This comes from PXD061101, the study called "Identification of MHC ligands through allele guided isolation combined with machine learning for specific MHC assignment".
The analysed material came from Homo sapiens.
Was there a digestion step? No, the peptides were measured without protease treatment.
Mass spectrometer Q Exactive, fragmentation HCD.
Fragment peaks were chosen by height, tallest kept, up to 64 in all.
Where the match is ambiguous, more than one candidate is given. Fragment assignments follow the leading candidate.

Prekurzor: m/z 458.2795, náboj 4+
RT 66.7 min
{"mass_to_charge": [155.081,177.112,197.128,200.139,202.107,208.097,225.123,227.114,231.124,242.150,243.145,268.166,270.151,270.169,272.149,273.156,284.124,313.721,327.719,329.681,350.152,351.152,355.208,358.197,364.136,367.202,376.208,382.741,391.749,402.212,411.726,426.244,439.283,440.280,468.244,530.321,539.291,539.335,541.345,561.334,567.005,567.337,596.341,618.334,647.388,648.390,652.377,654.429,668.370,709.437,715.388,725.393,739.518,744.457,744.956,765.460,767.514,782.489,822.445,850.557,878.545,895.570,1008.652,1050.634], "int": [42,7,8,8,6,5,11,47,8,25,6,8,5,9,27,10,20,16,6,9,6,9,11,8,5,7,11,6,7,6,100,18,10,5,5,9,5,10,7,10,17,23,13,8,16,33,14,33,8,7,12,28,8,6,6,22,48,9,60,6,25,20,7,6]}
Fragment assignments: [(411.726, "y8 2+"), (822.445, "y8"), (227.114, "y2"), (155.081, "PG internal"), (725.393, "y7"), (878.545, "b8-NH3"), (242.150, "b2"), (765.460, "b7-NH3"), (895.570, "b8"), (284.124, "PGE internal"), (426.244, "y4"), (652.377, "b6-NH3"), (596.341, "PGELAK internal"), (355.208, "y3"), (225.123, "b2-NH3"), (539.335, "y5"), (439.283, "b8-H2O 2+"), (782.489, "b7"), (530.321, "y15 3+"), (270.169, "y5 2+"), (668.370, "y6"), (268.166, "LPG internal"), (200.139, "AK internal"), (1008.652, "b9"), (391.749, "b7 2+"), (744.956, "y14 2+ 13C"), (382.741, "b7-H2O 2+"), (744.457, "y14 2+"), (468.244, "PGELA internal")]
Leading candidate: IQTAVRLLLPGELAKHA
Confidence: 0.99
Close rivals: -
Formula: C83H144N24O22 | Monoisotopic mass: 1829.0887 Da | Explained intensity: 58% | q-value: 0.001 | Measured neutral mass: 1829.089 Da